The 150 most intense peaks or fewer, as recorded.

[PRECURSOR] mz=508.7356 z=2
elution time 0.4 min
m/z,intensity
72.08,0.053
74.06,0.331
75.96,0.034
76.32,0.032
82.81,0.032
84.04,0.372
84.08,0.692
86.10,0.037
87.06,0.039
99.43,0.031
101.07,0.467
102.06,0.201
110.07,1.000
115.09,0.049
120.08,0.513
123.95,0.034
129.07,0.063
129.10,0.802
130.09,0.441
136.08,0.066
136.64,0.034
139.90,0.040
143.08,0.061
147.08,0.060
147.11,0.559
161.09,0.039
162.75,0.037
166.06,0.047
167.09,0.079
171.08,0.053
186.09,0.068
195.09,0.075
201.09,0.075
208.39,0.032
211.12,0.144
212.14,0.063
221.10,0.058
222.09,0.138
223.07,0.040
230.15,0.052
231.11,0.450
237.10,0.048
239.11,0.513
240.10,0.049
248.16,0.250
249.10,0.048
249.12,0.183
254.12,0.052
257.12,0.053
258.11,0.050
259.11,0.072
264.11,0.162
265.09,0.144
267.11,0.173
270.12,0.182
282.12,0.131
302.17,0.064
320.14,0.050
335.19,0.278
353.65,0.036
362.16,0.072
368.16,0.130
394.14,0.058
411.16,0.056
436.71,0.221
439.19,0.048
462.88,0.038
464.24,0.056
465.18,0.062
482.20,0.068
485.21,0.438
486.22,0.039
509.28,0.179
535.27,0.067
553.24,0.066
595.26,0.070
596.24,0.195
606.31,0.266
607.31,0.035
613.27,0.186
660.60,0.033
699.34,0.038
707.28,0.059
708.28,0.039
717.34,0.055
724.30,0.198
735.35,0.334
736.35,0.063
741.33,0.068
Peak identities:
* 147.11 = y1 +K
* 248.16 = y2 +T
* 335.19 = y3 +S
* 464.24 = y4 +E
* 535.27 = y5 +A
* 606.31 = y6 +A
* 735.35 = y7 +E
* 436.71 = y8^2+ +H
* 282.12 = b2 +[Carbamyl]-TH
* 411.16 = b3 +E
* 482.20 = b4 +A
* 553.24 = b5 +A
* 129.10 = y1-H2O
* 130.09 = y1-NH3
* 230.15 = y2-H2O
* 717.34 = y7-H2O
* 264.11 = b2-H2O
* 74.06 = T immonium
* 84.04 = E-H2O immonium
* 84.08 = K-NH3 immonium
* 102.06 = E immonium
* 110.07 = H immonium
* 607.31 = y6 13C
Candidate peptides:
1. [Carbamyl]-THEAAESTK [0.90]
Mods: carbamylation on the N-terminus
Elemental formula: C40H65N13O18
Calculated mass: 1015.4571 Da
Precursor mass error: -0.4 ppm
Bonds covered: 8 of 8
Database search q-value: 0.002
Precursor neutral mass: 1015.457 Da

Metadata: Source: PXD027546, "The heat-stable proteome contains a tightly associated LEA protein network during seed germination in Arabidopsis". The origin of the sample is Arabidopsis thaliana. Recorded for this sample: strain: Col-0; genotype: wild type; extract: heat-stable protein fraction. Proteins were cut into peptides with trypsin. Spectra from Q Exactive HF, fragmentation method HCD.